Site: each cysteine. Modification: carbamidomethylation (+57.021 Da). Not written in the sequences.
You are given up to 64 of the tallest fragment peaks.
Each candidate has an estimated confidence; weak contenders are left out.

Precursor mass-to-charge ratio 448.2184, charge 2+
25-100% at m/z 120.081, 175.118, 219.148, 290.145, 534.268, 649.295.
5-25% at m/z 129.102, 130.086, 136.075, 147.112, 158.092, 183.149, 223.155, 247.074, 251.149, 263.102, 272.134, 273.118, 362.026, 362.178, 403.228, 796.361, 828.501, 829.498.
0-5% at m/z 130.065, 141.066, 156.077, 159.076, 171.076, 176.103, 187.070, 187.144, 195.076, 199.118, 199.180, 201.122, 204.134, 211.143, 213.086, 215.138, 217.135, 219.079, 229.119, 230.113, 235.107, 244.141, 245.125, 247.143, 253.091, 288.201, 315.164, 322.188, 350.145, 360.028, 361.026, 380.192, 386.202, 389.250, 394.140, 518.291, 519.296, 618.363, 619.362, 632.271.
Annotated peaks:
* 175.118 = y1
* 290.145 = y2
* 403.228 = y3
* 534.268 = y4
* 649.295 = y5
* 796.361 = y6
* 247.143 = b2
* 158.092 = y1-NH3
* 272.134 = y2-H2O
* 273.118 = y2-NH3
* 386.202 = y3-NH3
* 632.271 = y5-NH3
* 219.148 = a2
* 201.122 = int(LN(deam)-CO)
* 219.079 = int(DM-CO)
* 229.119 = int(LN(deam))
* 235.107 = int(FD-CO)
* 247.074 = int(DM)
* 263.102 = int(FD)
* 394.140 = int(FDM)
* 120.081 = imm. F
Peptide call: VFDMLN(deam)R
Estimated confidence: 99%
Modifications: deamidation on N6
Chemical formula: C39H62N10O12S
Error: -5.2 ppm
Share of listed intensity explained: 67%
Bonds covered: 6 of 6
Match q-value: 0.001
Precursor neutral mass: 894.422 Da
Residues the ladder does not order: none

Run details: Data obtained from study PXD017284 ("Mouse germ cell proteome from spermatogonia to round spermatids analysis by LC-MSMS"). Sample species: Mus musculus. Sample details: material: male germ cells; fraction: fraction 2. Enzymatic digestion was performed using trypsin. Instrument used: Q Exactive HF. Fragmentation used: HCD.